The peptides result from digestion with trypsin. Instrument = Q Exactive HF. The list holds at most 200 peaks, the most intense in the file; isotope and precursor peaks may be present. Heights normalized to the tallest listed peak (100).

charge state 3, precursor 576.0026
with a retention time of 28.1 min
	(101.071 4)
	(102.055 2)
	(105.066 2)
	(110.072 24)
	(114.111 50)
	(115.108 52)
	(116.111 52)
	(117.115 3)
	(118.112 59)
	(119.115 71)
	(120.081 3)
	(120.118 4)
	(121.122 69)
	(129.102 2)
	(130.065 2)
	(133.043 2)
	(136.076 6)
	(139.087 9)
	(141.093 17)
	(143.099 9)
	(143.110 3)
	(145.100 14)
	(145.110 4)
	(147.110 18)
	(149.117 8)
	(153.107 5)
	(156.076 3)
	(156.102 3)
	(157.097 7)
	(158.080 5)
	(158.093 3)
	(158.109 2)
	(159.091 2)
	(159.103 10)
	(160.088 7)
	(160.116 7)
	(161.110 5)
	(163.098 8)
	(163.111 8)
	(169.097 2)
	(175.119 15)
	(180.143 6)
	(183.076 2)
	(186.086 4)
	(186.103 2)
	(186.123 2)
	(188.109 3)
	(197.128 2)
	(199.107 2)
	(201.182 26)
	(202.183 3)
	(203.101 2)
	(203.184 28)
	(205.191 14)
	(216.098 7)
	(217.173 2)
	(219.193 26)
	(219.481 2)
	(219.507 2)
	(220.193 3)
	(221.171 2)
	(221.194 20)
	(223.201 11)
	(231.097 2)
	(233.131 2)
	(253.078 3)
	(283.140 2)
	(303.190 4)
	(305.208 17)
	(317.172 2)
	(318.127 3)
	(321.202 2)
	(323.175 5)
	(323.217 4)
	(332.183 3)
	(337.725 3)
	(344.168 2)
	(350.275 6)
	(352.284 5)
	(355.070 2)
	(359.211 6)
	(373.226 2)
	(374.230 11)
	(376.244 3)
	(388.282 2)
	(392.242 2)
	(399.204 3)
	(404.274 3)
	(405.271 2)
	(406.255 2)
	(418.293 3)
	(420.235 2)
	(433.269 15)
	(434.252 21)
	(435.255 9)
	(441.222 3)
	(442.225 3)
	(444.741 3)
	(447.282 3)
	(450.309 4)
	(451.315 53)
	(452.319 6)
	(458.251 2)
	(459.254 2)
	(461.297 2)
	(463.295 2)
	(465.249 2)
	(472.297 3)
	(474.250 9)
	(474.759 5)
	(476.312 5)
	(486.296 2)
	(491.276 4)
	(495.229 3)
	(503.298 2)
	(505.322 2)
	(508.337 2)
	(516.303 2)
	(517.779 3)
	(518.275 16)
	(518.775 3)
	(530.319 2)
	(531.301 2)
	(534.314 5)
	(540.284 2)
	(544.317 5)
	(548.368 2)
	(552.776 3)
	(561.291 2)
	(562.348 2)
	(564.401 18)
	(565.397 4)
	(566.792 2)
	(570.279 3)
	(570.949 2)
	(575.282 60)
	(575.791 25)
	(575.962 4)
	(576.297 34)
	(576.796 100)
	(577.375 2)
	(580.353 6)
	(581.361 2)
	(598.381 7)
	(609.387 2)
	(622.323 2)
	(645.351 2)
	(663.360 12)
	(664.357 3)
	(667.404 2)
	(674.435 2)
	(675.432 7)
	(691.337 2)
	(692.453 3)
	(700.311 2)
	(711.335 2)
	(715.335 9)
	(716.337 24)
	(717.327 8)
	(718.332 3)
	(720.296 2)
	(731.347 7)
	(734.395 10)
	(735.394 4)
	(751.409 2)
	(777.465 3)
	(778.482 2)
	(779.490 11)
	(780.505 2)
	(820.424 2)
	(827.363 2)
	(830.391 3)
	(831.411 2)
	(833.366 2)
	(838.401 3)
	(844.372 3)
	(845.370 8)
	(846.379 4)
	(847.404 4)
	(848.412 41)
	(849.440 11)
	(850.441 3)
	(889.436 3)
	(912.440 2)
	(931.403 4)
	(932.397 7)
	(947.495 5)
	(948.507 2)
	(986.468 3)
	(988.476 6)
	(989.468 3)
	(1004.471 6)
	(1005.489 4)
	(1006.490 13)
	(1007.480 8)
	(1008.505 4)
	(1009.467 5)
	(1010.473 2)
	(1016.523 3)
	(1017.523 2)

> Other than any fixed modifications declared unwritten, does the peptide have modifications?
Yes, as follows: an iTRAQ 8-plex tag on the N-terminus and an iTRAQ 8-plex tag on K10.

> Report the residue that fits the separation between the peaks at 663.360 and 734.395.
The step is 71.035; alanine (A) has residue mass 71.037 and matches it.

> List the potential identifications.
(+304.21)-QTEANVSQLK(+304.21)
Probability correct: 99%

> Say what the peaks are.
  119.115 reporter ion
  121.122 reporter ion
  118.112 reporter ion
  451.315 y1
  116.111 reporter ion
  115.108 reporter ion
  114.111 reporter ion
  564.401 y2
  433.269 b1
  663.360 b3
  779.490 y4
  734.395 b4
  675.432 y3-NH3
  452.319 y1+i
  534.314 b2
  947.495 b6
  735.394 b4+i
  101.071 Imm-Q
  120.118 reporter ion
  117.115 reporter ion
  1016.523 b7-H2O
  692.453 y3
  664.357 b3+i
  102.055 Imm-E
  831.411 b5-NH3
  948.507 b6+i
  645.351 b3-H2O
  516.303 b2-H2O
  405.271 a1
  1017.523 b7-H2O+i

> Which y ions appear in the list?
y1, y2, y3 and y4.